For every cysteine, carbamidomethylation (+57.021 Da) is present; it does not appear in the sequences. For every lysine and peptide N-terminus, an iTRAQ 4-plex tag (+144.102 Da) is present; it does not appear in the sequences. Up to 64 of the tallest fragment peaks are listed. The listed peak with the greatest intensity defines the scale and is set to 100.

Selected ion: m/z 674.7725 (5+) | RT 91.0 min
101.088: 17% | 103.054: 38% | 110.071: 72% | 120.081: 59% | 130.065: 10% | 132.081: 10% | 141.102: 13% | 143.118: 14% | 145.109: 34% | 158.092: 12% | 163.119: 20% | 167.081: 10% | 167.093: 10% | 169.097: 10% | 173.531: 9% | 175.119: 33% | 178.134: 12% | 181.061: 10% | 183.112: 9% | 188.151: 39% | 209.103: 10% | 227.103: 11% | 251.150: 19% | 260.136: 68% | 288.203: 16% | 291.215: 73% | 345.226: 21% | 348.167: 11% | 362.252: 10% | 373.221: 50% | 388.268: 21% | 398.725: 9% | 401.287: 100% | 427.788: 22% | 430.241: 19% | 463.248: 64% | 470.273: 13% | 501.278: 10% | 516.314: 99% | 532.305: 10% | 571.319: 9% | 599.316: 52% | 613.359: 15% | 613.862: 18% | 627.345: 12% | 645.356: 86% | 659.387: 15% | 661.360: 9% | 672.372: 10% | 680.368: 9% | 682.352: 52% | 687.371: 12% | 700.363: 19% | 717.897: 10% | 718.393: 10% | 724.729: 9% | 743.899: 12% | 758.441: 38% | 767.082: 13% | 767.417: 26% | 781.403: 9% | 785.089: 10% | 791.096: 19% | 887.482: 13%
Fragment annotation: y1 175.119, y2 288.203, y3 401.287, y4 516.314, y5 645.356, y6 758.441, y7 887.482, b1 260.136, b2 373.221, b3 470.273, b4 599.316, b5 700.363, b17³⁺ 767.082, y1-NH3 158.092, y5-H2O 627.345, b5-H2O 682.352, a2 345.226, a4 571.319, a5 672.372, int PE 227.103, int LH 251.150, immonium H 110.071, intact tag 145.109, b17³⁺ isotope 767.417
Peptide call: DLPETLNELHLDHNKIQAIELEDLLR (99%)
Elemental formula: C143[13C]6H245N39[15N]2O47
Theoretical neutral mass: 3368.8184 Da
Mass error: +2.3 ppm
Intensity explained: 55%
Bond coverage: 13 of 25
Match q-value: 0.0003
Measured neutral mass: 3368.826 Da
Stretches of unproven order: L6-Q17, A18-I19

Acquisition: The sample was obtained from Homo sapiens. Conditions of this sample: material: brain vessel tissue; groups in itraq mix: control and three intracranial aneurysm subgroups (pooled). For digestion, trypsin was used. The mass spectrometer used was LTQ Orbitrap, with HCD as the fragmentation method.